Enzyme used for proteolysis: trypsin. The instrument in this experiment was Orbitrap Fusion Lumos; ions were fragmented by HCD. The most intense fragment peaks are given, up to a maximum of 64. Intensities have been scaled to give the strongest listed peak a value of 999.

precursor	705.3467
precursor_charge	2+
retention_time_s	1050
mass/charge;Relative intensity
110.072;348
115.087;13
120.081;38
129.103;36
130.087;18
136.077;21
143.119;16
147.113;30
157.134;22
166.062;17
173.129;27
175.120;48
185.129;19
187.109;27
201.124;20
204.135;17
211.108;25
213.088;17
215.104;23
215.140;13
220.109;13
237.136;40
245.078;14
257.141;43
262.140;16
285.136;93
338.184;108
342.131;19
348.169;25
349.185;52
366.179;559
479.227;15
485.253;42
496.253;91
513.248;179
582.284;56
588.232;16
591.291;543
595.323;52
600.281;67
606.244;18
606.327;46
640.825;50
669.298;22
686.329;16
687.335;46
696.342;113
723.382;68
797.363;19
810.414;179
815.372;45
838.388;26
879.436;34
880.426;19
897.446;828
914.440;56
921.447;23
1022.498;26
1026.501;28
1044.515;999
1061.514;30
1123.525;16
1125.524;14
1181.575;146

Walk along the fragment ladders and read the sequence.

Precursor at m/z 705.3467 and 2+, hence neutral mass 1408.679 Da.

y-ion series, C-terminus onward, starting at 19.018 (water plus a proton):
y1 175.120: +156.102 = R
y3 349.185: +174.065 = maybe S + S
y4 496.253: +147.068 = F
y5 595.323: +99.070 = V
y6 723.382: +128.059 = Q
y7 810.414: +87.032 = S
y8 897.446: +87.032 = S
y9 1044.515: +147.069 = F
y10 1181.575: +137.060 = H
Step from the final y ion to the whole peptide (MH+): 228.11 = a gap consistent with D + L/I, or E + V, or M + P

b ladder from the N-terminus, baseline proton = 1.007:
b ion 366.179: +365.172 = a gap of unknown composition
b ion 513.248: +147.069 = F
b ion 600.281: +87.033 = S
b ion 815.372: +215.091 = a gap consistent with N + T, or Q + S
b ion 914.440: +99.068 = V
b ion 1061.514: +147.074 = F
MH+ - H2O - last b ion: 330.16 = a gap of unknown composition

Sequence with mass gaps: {228.11}HFSSQVF{174.065}R.

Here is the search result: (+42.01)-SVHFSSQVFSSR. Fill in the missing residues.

228.11 = (+42.01)-SV (calculated 228.111)
174.065 = SS (calculated 174.064)
Total: 1408.674 Da calculated, 1408.679 Da from the precursor.

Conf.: 99%
Peak identities: 175.120: y1 | 349.185: y3 | 496.253: y4 | 595.323: y5 | 723.382: y6 | 810.414: y7 | 897.446: y8 | 1044.515: y9 | 1181.575: y10 | 591.291: y10^2+ | 640.825: y11^2+ | 366.179: b3 | 513.248: b4 | 600.281: b5 | 815.372: b7 | 914.440: b8 | 1061.514: b9 | 479.227: y4-NH3 | 879.436: y8-H2O | 880.426: y8-NH3 | 1026.501: y9-H2O | 582.284: y10-H2O^2+ | 211.108: b2-H2O | 348.169: b3-H2O | 669.298: b6-H2O | 797.363: b7-H2O | 201.124: a2 | 338.184: a3 | 485.253: a4 | 696.342: parent-H2O^2+ | 237.136: VH internal | 257.141: HF-CO internal | 285.136: HF internal | 110.072: imm(H) | 120.081: imm(F)